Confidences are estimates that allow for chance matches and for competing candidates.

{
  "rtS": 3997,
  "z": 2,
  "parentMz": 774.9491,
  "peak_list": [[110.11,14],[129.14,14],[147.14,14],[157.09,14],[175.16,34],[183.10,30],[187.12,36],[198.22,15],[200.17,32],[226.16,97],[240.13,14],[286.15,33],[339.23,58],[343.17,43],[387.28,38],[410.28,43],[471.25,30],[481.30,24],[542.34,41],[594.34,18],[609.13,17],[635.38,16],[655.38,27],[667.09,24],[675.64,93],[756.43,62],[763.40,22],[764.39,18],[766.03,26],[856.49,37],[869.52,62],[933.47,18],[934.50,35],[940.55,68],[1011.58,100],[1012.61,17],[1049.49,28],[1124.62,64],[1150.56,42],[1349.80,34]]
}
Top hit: AQPQLAALTLAQPAR
ID confidence: 0.99
Mods: none | Molecular formula: C68H117N21O20 | Calculated mass: 1547.8784 Da | Error: +3.4 ppm | Bonds covered: 11 of 14 | Residues the ladder does not order: A1-Q2, P3-Q4, P13-A14
Ions assigned: 157.09 y1-H2O+, 175.16 y1+, 183.10 b2-NH3+, 200.17 b2+, 343.17 y3+, 471.25 y4+, 542.34 y5+, 609.13 b6+, 655.38 y6+, 675.64 y13++, 756.43 y7+, 766.03 precursor-H2O++, 869.52 y8+, 940.55 y9+, 1011.58 y10+, 1012.61 y10+ M+1, 1124.62 y11+, 1349.80 y13+

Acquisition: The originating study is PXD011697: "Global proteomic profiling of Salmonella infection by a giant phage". Sampled organism(s): Salmonella phage SPN3US. Sample conditions: material: cells; medium: M9CA medium with glucose. Peptides were produced with trypsin as the protease. Instrument = Orbitrap Fusion Lumos. Low-resolution MS/MS; allow 0.5 m/z on fragment masses.